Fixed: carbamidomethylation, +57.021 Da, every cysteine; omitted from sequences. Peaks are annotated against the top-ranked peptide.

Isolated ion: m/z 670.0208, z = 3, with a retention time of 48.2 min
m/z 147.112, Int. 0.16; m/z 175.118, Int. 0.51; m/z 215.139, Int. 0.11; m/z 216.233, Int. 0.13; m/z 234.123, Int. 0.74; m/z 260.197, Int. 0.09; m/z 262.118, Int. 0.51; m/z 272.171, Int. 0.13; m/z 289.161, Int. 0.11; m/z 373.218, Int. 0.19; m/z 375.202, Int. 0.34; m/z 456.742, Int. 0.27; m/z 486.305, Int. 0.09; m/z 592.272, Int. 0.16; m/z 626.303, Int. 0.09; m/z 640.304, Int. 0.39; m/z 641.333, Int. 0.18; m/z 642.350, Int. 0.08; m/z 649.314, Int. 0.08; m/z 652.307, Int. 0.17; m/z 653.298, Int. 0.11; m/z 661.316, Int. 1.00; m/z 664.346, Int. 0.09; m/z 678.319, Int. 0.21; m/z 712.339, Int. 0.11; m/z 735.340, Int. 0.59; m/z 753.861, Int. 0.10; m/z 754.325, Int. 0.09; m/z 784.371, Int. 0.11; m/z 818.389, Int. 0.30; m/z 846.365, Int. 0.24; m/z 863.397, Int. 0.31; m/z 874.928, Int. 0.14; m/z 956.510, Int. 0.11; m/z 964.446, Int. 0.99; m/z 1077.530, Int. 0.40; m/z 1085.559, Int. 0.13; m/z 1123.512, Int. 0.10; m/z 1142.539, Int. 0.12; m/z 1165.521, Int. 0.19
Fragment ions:
147.112  y1 +K
260.197  y2 +L
641.333  b5
1142.539  b10
640.304  b11(2+) +H
753.861  b13(2+) +VQ
818.389  b14(2+) +E
874.928  b15(2+) +L
664.346  prec-17(3+)
Suggested sequence: RLEQNLSGEDHVQELLK
Confidence: 0.90
Alternative assignments: none in contention
Modified residues: none | Chemical formula: C85H142N26O30 | Calculated monoisotopic mass: 2007.0385 Da | Matched intensity: 16% | Backbone bonds with an ion: 7 of 16 | Organism: Mus musculus | Neutral mass: 2007.041 Da | Order not fixed by the main ion series: R1-N5, L6-D10, V12-Q13

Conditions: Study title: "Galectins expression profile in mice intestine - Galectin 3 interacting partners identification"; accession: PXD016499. The analysed material came from Mus musculus. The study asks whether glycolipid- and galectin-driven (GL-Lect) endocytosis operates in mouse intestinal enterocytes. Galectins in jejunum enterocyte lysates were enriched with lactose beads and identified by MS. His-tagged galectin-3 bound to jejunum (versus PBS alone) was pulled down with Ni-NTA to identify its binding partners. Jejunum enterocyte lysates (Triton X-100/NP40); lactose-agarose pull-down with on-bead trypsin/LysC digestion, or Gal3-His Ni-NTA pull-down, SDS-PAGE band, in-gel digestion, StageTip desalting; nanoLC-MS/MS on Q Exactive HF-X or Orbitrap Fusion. Experimental condition: strain: C57BL/6; material: jejunum enterocytes. Peptides were generated by digestion with trypsin. The technique used to fragment the peptides was HCD.